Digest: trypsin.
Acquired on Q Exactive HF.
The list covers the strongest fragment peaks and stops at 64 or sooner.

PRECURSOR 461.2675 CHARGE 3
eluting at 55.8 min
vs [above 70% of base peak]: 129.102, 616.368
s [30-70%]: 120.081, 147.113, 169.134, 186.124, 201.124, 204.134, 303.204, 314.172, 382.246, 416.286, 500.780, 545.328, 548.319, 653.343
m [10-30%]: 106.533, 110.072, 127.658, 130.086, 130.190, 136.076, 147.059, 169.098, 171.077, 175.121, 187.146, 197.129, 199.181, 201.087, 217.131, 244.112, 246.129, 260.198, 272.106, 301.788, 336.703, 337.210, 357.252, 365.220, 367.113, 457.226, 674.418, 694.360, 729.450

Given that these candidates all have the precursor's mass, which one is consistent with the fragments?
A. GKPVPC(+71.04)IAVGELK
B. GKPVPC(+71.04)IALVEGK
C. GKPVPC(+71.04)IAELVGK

Chosen: C (GKPVPC(+71.04)IAELVGK). Matched b and y ions per candidate: 9 for A, 9 for B and 11 for C.

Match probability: 99%
Labelled peaks:
y(6): 616.368
y(1)-H2O: 129.102
y(2): 204.134
y(5): 545.328
y(9)^2+: 500.780
y(1): 147.113
b(2): 186.124
b(6): 653.343
y(3): 303.204
int IAE: 314.172
y(4): 416.286
b(4): 382.246
int PV-CO: 169.134
int PC(+71.04)-CO: 244.112
b(4)-NH3: 365.220
y(7): 729.450
int PV: 197.129
int PC(+71.04): 272.106
y(1)-NH3: 130.086
int AE: 201.087
b(2)-NH3: 169.098